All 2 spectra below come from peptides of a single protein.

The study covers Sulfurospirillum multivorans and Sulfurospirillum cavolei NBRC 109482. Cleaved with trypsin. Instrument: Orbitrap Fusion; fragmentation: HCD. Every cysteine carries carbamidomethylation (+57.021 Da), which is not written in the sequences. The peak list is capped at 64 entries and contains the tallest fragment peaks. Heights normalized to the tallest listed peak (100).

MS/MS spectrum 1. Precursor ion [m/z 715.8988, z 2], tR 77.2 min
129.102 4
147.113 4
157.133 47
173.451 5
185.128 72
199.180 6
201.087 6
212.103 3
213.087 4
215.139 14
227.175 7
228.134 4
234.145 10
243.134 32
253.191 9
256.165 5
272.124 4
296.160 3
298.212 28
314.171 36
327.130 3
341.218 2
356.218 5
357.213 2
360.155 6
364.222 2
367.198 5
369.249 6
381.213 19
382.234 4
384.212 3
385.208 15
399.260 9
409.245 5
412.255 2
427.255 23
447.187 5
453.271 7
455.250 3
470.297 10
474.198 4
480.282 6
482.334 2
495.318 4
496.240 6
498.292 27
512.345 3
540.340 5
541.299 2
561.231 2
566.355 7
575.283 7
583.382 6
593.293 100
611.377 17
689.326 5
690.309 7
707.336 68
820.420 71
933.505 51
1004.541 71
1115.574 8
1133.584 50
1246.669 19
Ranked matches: {"ALLEALLNPDFSK": "99%"}
Matched peaks:
147.113 → y1
234.145 → y2
381.213 → y3
496.240 → y4
593.293 → y5
707.336 → y6
820.420 → y7
933.505 → y8
1004.541 → y9
1133.584 → y10
1246.669 → y11
185.128 → b2
298.212 → b3
427.255 → b4
498.292 → b5
611.377 → b6
129.102 → y1-H2O
575.283 → y5-H2O
689.326 → y6-H2O
690.309 → y6-NH3
1115.574 → y10-H2O
409.245 → b4-H2O
480.282 → b5-H2O
157.133 → a2
399.260 → a4
470.297 → a5
583.382 → a6
199.180 → internal LL-CO
201.087 → internal EA
212.103 → internal NP
213.087 → internal PD
215.139 → internal LE-CO
227.175 → internal LL
228.134 → internal LN
243.134 → internal LE
296.160 → internal LEA-H2O
314.171 → internal LEA
327.130 → internal NPD
341.218 → internal LLN
356.218 → internal LLE
360.155 → internal PDF
412.255 → internal ALLN
447.187 → internal PDFS
474.198 → internal NPDF

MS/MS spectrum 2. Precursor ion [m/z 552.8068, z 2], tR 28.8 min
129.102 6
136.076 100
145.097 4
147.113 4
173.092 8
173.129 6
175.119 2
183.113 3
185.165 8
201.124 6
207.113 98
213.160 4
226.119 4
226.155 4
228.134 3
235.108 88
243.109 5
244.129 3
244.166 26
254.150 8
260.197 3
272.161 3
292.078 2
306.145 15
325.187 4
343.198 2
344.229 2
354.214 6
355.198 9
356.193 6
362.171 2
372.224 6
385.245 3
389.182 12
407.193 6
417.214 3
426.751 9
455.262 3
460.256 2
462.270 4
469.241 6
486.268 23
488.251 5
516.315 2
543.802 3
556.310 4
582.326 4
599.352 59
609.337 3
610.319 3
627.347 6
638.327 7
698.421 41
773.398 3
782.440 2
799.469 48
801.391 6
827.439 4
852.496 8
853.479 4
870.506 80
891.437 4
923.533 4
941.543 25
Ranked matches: {"YAATVLNQPK": "99%"}
Matched peaks:
147.113 → y1
244.166 → y2
372.224 → y3
486.268 → y4
599.352 → y5
698.421 → y6
799.469 → y7
870.506 → y8
941.543 → y9
235.108 → b2
306.145 → b3
407.193 → b4
129.102 → y1-H2O
226.155 → y2-H2O
354.214 → y3-H2O
355.198 → y3-NH3
469.241 → y4-NH3
582.326 → y5-NH3
782.440 → y7-NH3
852.496 → y8-H2O
853.479 → y8-NH3
426.751 → y8-H2O^2+
923.533 → y9-H2O
462.270 → y9-H2O^2+
389.182 → b4-H2O
488.251 → b5-H2O
207.113 → a2
543.802 → p-H2O^2+
145.097 → internal AT-CO
173.092 → internal AT
173.129 → internal TV-CO
183.113 → internal TV-H2O
185.165 → internal VL-CO
201.124 → internal TV
213.160 → internal VL
226.119 → internal QP
228.134 → internal LN
243.109 → internal NQ
244.129 → internal AAT
254.150 → internal ATV-H2O
272.161 → internal ATV
343.198 → internal AATV
356.193 → internal LNQ
385.245 → internal ATVL
455.262 → internal VLNQ
136.076 → Imm-Y

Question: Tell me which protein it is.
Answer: Transketolase (SMUL_2669, A0AA86AN61, Sulfurospirillum multivorans).

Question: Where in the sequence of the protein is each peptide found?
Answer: YAATVLNQPK (134-143), ALLEALLNPDFSK (323-335).

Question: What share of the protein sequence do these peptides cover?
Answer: Residues covered: 23; residues in the protein: 664; coverage: 3%.